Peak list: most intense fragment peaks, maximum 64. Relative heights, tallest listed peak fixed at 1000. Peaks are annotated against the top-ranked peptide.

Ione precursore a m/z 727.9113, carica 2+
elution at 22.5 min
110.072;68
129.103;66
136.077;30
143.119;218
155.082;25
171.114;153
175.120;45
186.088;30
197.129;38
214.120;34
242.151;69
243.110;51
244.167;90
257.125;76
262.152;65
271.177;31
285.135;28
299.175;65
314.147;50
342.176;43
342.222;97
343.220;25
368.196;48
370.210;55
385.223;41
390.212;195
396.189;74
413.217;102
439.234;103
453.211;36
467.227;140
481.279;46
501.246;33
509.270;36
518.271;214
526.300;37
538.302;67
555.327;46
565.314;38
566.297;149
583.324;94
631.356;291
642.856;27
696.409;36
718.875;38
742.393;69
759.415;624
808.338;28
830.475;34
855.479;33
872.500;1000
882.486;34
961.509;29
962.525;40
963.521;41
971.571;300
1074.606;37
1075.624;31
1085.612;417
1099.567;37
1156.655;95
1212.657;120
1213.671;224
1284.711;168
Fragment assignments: y8 872.50; y7 759.42; y10 1085.61; y9 971.57; y6 631.36; y12 1213.67; a2 143.12; y5 518.27; y4 390.21; y13 1284.71; b2 171.11; b7-NH3 566.30; b6-NH3 467.23; y11 1156.66; b7 583.32; QGA internal 257.13; b3 242.15; y7-NH3 742.39; y2 262.15; b4 299.18; b5 370.21; GAN internal 243.11; AGAN internal 314.15; a7 555.33; y1 175.12; b7-H2O 565.31; b8 696.41; NV internal 214.12; y8-NH3 855.48; y5-NH3 501.25; a4 271.18; AN internal 186.09; y13++ 642.86
Putative peptide: GIAGANVIQLQGASR, probability 99%
Theoretical neutral mass: 1453.8001 Da
Precursor error: +5.4 ppm
Intensity explained: 77%
Backbone bonds with an ion: 12 of 14
Source protein: Cell wall-binding protein (DEACI_0395, A0A8S0W1R5)
Position in protein: 144-158
Precursor neutral mass: 1453.808 Da
Order not shown by the fragments: G1-I2, G12-A13

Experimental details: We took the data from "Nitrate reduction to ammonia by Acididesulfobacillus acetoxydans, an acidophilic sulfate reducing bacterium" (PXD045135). Sample origin: Acididesulfobacillus acetoxydans. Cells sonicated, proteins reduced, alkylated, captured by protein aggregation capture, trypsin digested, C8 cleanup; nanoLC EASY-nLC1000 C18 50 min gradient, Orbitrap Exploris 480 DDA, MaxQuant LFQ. Sample conditions: strain: DSM 29876; material: cells; medium: anoxic basal medium with glycerol and yeast extract; time: mid-exponential phase; treatment: nitrate as electron acceptor (20 mM nitrate). Enzymatic digestion was performed using trypsin. The peptide ions were fragmented by HCD; the mass spectrometer was Orbitrap Exploris 480.